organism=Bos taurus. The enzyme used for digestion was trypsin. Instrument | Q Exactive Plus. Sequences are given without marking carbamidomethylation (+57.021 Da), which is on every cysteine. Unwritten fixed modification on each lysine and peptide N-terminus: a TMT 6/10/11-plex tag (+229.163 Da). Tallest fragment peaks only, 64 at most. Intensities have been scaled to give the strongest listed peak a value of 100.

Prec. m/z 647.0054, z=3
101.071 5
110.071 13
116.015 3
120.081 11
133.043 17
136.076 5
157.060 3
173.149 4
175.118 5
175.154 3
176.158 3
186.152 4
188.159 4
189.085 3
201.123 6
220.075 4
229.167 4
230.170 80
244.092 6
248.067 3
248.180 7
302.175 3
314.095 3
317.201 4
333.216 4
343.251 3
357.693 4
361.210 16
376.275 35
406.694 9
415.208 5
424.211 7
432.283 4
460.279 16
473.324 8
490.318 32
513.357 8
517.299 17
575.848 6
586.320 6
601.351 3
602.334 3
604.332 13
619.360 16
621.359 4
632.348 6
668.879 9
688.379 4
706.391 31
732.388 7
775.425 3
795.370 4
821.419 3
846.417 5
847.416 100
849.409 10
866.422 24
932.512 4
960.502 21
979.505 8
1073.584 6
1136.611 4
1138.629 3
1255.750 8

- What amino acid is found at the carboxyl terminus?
  The residue is lysine (K).

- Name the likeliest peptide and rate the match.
  MVGSQDILCSENK, high, 99%

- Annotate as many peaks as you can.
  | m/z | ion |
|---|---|
| 101.071 | imm(Q) |
| 133.043 | imm(C(cam)) |
| 220.075 | CS-CO internal |
| 230.170 | tag ion |
| 244.092 | QD internal |
| 248.067 | CS internal |
| 333.216 | a1+ |
| 361.210 | b1+ |
| 376.275 | y1+ |
| 432.283 | a2+ |
| 460.279 | b2+ |
| 490.318 | y2+ |
| 517.299 | b3+ |
| 586.320 | b4-H2O+ |
| 601.351 | y3-H2O+ |
| 602.334 | y3-NH3+ |
| 604.332 | b4+ |
| 619.360 | y3+ |
| 688.379 | y4-H2O+ |
| 706.391 | y4+ |
| 732.388 | b5+ |
| 847.416 | b6+ |
| 866.422 | y5+ |
| 960.502 | b7+ |
| 979.505 | y6+ |
| 1073.584 | b8+ |

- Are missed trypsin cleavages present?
  None present.

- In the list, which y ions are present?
  y1, y2, y3, y4, y5 and y6.